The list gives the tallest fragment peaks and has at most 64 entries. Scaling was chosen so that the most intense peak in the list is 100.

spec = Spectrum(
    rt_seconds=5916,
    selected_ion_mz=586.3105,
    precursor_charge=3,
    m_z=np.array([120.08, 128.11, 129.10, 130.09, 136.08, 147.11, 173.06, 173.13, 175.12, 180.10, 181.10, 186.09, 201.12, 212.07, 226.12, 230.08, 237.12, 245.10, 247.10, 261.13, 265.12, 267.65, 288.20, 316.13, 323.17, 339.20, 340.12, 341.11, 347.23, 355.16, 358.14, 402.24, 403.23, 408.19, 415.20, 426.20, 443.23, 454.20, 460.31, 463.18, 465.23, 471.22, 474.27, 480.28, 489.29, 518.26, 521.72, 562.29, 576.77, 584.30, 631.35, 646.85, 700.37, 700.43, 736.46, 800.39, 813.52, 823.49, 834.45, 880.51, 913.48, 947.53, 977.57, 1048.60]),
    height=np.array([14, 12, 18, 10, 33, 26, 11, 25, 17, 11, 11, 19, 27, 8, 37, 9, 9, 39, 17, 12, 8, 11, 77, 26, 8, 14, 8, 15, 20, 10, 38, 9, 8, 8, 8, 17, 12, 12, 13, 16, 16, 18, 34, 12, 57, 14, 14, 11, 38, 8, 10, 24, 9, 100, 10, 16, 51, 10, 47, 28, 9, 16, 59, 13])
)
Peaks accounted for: y1 +K at 147.11, y3 +SI at 347.23, y4 +I at 460.31, y6 +YL at 736.46, y7 +S at 823.49, y8 +G at 880.51, y9 +P at 977.57, y9^2 at 489.29, y10 +A at 1048.60, y12^2 +PM[+15.9949] at 646.85, b2 +VT at 201.12, b4 +YT at 465.23, b5 +P at 562.29, y1-18 at 129.10, y1-17 at 130.09, y9-18^2 at 480.28, a2 at 173.13, internal APG at 226.12, internal PM[+15.9949]A at 316.13, internal PGSYL at 518.26, internal PGSYLI at 631.35, imm. Y at 136.08
Putative peptide: VTYTPM[+15.9949]APGSYLISIK
ID confidence: 99%
Calculated mass: 1755.9117 Da
Precursor error: -1.2 ppm
Matched intensity: 38%
Bonds covered: 11 of 15
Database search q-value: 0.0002
Observed mass: 1755.910 Da
Residues whose order the peaks leave open: V1-T2, Y3-T4, Y11-L12, S14-I15

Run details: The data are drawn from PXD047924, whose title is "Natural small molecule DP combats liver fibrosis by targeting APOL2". The sample is from Homo sapiens. The sample: strain: LX-2; material: hepatic stellate cell lysate (in vitro labeling); comparison: 10 µM DP-PT probe versus no-probe control. The digest was prepared with trypsin. Fragment spectra were generated by HCD and measured on Q Exactive.